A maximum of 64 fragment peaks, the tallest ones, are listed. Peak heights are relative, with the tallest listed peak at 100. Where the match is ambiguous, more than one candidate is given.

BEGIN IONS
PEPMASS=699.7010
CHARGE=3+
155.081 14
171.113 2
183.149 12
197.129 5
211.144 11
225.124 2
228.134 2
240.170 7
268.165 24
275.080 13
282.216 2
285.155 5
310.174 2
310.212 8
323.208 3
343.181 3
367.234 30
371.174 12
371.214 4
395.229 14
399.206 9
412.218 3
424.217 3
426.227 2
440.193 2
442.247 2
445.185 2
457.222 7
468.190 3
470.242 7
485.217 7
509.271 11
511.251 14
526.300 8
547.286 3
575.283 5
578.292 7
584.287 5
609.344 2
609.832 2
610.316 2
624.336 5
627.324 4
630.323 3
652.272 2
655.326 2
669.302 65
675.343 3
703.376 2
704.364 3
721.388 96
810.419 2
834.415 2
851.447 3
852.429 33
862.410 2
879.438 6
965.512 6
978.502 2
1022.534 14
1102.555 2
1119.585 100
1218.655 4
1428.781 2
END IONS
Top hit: [Gln->pyro-Glu]-QIGINC[Carbamidomethyl]PIVPGIMPISNYK, secure
Calculated monoisotopic mass: 2096.0799 Da
Bonds covered: 14 of 18
Precursor neutral mass: 2096.081 Da
Peak assignments: 155.081 = internal PG; 171.113 = internal IG; 183.149 = internal PI-CO; 197.129 = a2; 211.144 = internal PI; 225.124 = b2; 228.134 = internal IN; 268.165 = internal PGI; 275.080 = internal NC[Carbamidomethyl]; 285.155 = internal GIN; 310.174 = y2; 310.212 = internal PIV; 367.234 = a4; 371.174 = internal C[Carbamidomethyl]PI; 395.229 = b4; 399.206 = internal PGIM; 412.218 = internal PISN; 424.217 = y3; 445.185 = internal GINC[Carbamidomethyl]; 470.242 = internal C[Carbamidomethyl]PIV; 485.217 = internal INC[Carbamidomethyl]P; 509.271 = b5; 511.251 = y4; 575.283 = internal PISNY; 609.344 = internal PGIMPI; 609.832 = y11²⁺; 624.336 = y5; 652.272 = b6-NH3; 669.302 = b6; 703.376 = y6-H2O; 704.364 = y6-NH3; 721.388 = y6; 834.415 = y7-H2O; 851.447 = a8; 852.429 = y7; 862.410 = b8-NH3; 879.438 = b8; 965.512 = y8; 978.502 = b9; 1022.534 = y9; 1102.555 = y10-NH3; 1119.585 = y10; 1218.655 = y11; 1428.781 = y13

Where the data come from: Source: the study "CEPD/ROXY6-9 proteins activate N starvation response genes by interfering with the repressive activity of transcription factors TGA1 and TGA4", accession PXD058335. organism=Arabidopsis thaliana. Conditions of this sample: strain: Col-0; material: root; treatment: biotin 150 µM, 1 h; extract: streptavidin pull-down of biotinylated proteins. The digestion used trypsin. For these measurements the instrument was Q Exactive HF. Charge deconvolution was applied to those fragments whose charge was readable.